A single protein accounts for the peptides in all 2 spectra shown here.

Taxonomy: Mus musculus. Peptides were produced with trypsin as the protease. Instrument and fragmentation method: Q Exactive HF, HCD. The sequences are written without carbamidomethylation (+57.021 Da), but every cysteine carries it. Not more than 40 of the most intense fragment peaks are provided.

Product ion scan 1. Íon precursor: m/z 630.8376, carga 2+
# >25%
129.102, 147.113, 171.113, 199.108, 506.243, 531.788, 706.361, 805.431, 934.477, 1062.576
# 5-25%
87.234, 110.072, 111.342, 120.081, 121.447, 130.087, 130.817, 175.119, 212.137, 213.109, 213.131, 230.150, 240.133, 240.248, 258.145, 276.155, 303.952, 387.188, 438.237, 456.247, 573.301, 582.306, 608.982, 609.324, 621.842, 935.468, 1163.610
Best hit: PTKEVTVTEEK (confident)
Fragment matches: y1 (147.113); y2 (276.155); y4 (506.243); y6 (706.361); y7 (805.431); y8 (934.477); y9 (1062.576); y9²⁺ (531.788); y10 (1163.610); y10²⁺ (582.306); b2 (199.108); b4 (456.247); y1-H2O (129.102); y1-NH3 (130.087); y2-H2O (258.145); y3-H2O (387.188); y10-H2O²⁺ (573.301); b4-H2O (438.237); a2 (171.113); precursor-H2O²⁺ (621.842); TK internal (230.150)

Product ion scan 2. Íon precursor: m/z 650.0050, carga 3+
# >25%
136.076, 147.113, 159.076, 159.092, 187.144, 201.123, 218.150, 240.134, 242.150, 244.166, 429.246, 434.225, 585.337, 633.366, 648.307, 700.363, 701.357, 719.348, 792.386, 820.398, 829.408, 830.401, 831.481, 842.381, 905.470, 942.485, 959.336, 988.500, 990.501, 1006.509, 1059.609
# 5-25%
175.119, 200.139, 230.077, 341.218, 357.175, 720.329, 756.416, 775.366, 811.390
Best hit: NDTGKYILTIEN[Deamidated]GVGQPK (confident)
Fragment matches: y1 (147.113); y2 (244.166); y4 (429.246); y6 (585.337); y7 (700.363); y8 (829.408); y9 (942.485); b2 (230.077); b7 (792.386); b8 (905.470); b9 (1006.509); y8-H2O (811.390); b7-NH3 (775.366); b9-H2O (988.500); TG internal (159.076); immonium Y (136.076)

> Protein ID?
Titin (Ttn, A2ASS6).